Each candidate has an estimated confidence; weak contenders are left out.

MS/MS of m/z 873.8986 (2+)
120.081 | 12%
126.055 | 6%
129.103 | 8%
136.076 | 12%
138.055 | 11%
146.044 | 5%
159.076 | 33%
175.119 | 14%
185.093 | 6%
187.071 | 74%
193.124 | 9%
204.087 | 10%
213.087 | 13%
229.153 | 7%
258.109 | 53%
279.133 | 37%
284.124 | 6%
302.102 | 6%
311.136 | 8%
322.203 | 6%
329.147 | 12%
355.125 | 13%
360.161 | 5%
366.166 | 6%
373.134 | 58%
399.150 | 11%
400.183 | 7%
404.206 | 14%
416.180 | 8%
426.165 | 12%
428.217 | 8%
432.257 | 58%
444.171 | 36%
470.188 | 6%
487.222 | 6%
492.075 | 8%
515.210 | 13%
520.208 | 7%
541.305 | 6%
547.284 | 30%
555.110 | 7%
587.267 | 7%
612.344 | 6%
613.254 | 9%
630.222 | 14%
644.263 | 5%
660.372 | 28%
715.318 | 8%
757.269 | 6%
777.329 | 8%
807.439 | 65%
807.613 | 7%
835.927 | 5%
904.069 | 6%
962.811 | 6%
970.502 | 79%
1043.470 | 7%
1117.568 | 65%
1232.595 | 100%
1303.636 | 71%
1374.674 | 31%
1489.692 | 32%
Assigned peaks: 120.081 [imm. F] | 136.076 [imm. Y] | 159.076 [a2] | 175.119 [y1] | 187.071 [b2] | 258.109 [b3] | 329.147 [AADA internal] | 355.125 [b4-H2O] | 373.134 [b4] | 416.180 [a5] | 426.165 [b5-H2O] | 432.257 [y4] | 444.171 [b5] | 515.210 [b6] | 547.284 [y5] | 660.372 [y6] | 807.439 [y7] | 970.502 [y8] | 1117.568 [y9] | 1232.595 [y10] | 1303.636 [y11] | 1374.674 [y12] | 1489.692 [y13]
Proposed sequence: DAADAADFYFLDGTVR
Reliability: 99%
Mods: none | Molecular formula: C78H111N19O27 | Error: -4.0 ppm | Backbone bonds with an ion: 12 of 15 | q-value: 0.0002 | Protein: DNA, SC010 (AO090010000734, Q2TW22) | Location: 56-71 | Order taken from the database: D1-A2, G13-V15

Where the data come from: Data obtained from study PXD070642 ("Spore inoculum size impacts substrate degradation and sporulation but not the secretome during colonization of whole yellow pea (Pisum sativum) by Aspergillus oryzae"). Species listed for the study: Lathyrus oleraceus and Aspergillus oryzae RIB40. Conditions of this sample: material: aqueous extract of colonized pea; time: 7 days; medium: whole yellow pea (solid-state fermentation). The protein sample was treated with trypsin for digestion. For these measurements the instrument was Orbitrap Exploris 480.